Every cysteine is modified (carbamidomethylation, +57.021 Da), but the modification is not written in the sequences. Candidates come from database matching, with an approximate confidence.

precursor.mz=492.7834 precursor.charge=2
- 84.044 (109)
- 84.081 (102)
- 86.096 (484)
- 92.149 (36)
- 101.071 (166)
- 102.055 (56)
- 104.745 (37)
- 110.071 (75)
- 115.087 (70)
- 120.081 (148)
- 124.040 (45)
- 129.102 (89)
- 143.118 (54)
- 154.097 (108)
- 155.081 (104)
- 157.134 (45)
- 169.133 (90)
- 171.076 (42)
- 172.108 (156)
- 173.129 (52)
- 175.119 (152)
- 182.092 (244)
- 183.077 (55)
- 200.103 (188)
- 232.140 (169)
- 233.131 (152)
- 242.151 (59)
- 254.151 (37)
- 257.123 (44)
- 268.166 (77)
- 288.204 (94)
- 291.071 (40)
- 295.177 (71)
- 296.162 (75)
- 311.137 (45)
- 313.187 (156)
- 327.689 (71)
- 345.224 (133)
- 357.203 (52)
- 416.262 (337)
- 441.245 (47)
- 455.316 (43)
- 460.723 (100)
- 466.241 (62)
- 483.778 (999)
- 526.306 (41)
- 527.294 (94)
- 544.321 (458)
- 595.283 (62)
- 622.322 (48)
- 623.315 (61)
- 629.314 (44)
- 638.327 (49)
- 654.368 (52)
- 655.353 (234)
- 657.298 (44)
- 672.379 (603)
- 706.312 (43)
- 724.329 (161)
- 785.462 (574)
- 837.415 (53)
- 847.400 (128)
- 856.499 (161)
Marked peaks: {"175.119": "y1 +R", "232.140": "y2 +G", "345.224": "y3 +L", "416.262": "y4 +A", "544.321": "y5 +Q", "672.379": "y6 +Q", "785.462": "y7 +I", "856.499": "y8 +A", "200.103": "b2 +QA", "313.187": "b3 +I", "441.245": "b4 +Q", "527.294": "y5-NH3", "655.353": "y6-NH3", "182.092": "b2-H2O", "183.077": "b2-NH3", "295.177": "b3-H2O", "296.162": "b3-NH3", "623.315": "b6-NH3", "101.071": "a1", "172.108": "a2", "483.778": "parent-H2O++", "242.151": "IQ internal", "257.123": "QQ internal", "84.044": "imm Q-NH3", "86.096": "imm L/I"}
Interpretation: QAIQQALGR (0.99)
PTMs: none
Monoisotopic mass: 983.5512 Da
Protein: RNA cytidine acetyltransferase (TGME49_218610, S8EUM7)
Organism: Toxoplasma gondii
Neutral mass: 983.552 Da

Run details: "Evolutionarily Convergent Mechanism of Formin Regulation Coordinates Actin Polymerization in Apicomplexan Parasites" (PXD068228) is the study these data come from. The sample comes from Toxoplasma gondii ME49. The protease used was trypsin. Recorded on Orbitrap Eclipse.